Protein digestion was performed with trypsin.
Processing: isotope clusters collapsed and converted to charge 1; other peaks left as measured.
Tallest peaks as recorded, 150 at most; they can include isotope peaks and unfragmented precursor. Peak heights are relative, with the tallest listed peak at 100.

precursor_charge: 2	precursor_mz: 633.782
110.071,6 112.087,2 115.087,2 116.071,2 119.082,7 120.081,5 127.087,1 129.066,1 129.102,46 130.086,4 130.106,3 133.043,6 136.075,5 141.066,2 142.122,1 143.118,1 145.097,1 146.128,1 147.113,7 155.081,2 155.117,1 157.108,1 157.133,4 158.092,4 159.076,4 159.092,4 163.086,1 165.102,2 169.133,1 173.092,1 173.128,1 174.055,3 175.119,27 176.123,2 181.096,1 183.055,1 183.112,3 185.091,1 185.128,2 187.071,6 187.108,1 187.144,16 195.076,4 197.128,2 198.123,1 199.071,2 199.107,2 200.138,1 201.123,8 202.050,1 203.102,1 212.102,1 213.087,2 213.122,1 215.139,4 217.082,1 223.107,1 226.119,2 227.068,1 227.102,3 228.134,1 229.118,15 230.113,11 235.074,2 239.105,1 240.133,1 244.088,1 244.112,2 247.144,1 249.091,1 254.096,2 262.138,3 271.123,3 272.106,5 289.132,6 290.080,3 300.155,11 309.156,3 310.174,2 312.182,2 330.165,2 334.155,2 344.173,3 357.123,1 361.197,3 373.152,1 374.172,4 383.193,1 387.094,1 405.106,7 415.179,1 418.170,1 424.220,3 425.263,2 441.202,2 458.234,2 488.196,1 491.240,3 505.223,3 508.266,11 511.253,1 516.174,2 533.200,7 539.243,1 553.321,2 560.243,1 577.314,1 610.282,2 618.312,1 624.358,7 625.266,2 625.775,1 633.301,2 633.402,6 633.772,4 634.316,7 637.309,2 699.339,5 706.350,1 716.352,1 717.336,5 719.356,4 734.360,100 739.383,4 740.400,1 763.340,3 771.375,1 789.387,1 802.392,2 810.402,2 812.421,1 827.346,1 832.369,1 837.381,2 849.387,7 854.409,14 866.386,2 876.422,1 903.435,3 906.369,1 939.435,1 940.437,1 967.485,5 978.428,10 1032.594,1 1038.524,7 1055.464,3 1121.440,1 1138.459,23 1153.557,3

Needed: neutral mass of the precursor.
Mass (neutral) 1265.549 Da, computed as (m/z − 1.00728) × 2.

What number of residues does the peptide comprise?
Residue count: 9.

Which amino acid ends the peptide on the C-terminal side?
That is arginine (R).

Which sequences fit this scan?
KC[Carbamidomethyl]EDPEFWR, probability 0.99

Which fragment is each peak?
734.360 (y5+), 175.119 (y1+), 1138.459 (y8+), 508.266 (y3+), 978.428 (y7+), 405.106 (internal C[Carbamidomethyl]ED), 849.387 (y6+), 533.200 (b4+), 133.043 (imm(C(cam))), 289.132 (b2+), 272.106 (b2-NH3+), 120.081 (imm(F)), 717.336 (y5-NH3+), 158.092 (y1-NH3+), 374.172 (internal PEF), 159.092 (imm(W)), 227.102 (internal PE), 290.080 (internal C[Carbamidomethyl]E), 361.197 (y2+), 271.123 (b2-H2O+), 344.173 (y2-NH3+), 491.240 (y3-NH3+), 516.174 (b4-NH3+), 625.266 (precursor-NH3++), 199.107 (internal PE-CO), 334.155 (internal FW), 112.087 (imm(R-NH3)), 637.309 (y4+), 213.087 (internal DP), 176.123 (y1+ M+1), 418.170 (b3+), 1121.440 (y8-NH3+), 716.352 (y5-H2O+), 185.091 (internal DP-CO), 157.108 (y1-H2O+), 906.369 (b7+), 387.094 (internal C[Carbamidomethyl]ED-H2O)

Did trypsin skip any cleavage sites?
No cut occurred after K1, so the count is 1.

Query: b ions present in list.
b2, b3, b4 and b7.